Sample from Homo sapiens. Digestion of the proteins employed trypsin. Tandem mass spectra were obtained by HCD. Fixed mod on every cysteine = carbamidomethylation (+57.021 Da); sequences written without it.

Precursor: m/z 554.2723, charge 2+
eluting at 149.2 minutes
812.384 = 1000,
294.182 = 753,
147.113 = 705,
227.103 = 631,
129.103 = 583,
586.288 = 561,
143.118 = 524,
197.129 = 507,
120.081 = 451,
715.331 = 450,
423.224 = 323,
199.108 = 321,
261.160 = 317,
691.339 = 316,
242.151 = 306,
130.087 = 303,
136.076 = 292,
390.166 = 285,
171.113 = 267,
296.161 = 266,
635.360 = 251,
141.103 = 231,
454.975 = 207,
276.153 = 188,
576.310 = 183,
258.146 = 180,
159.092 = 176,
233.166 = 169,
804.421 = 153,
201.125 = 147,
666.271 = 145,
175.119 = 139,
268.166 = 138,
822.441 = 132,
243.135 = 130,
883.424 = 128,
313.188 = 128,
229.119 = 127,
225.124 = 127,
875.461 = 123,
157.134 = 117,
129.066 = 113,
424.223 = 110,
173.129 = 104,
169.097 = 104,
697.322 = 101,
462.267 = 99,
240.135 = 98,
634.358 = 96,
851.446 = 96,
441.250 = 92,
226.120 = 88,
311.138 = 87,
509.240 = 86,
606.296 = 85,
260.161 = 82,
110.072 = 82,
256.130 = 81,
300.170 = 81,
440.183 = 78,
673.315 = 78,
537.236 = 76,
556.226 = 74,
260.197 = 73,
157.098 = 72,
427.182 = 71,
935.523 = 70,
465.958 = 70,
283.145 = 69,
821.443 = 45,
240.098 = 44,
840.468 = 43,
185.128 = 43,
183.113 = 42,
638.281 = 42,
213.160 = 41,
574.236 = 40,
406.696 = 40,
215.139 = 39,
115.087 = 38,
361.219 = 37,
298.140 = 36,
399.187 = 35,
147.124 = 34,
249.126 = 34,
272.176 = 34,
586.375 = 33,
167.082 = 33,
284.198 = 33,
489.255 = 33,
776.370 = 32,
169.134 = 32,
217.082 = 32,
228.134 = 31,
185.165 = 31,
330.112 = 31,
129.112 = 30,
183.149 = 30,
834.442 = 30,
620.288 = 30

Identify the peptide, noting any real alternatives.
[Gln->pyro-Glu]-QIAPEYFEK
Confidence in the match: 99%

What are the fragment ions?
imm. F: 120.08
y1-H2O: 129.10
y1-NH3: 130.09
imm. Y: 136.08
y1: 147.11
a2: 197.13
b2: 225.12
y2-H2O: 258.15
a3: 268.17
y2: 276.15
b3: 296.16
int APE: 298.14
int PEY: 390.17
y6²⁺: 406.70
y3: 423.22
int EYF: 440.18
int PEYF: 537.24
y4: 586.29
y5-H2O: 697.32
y5: 715.33
y6: 812.38
y7: 883.42

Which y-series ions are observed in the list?
y1, y2, y3, y4, y5, y6 and y7.

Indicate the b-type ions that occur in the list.
b2 and b3.

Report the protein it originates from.
Protein DENND6A (DENND6A, Q8IWF6), residues 191 to 199.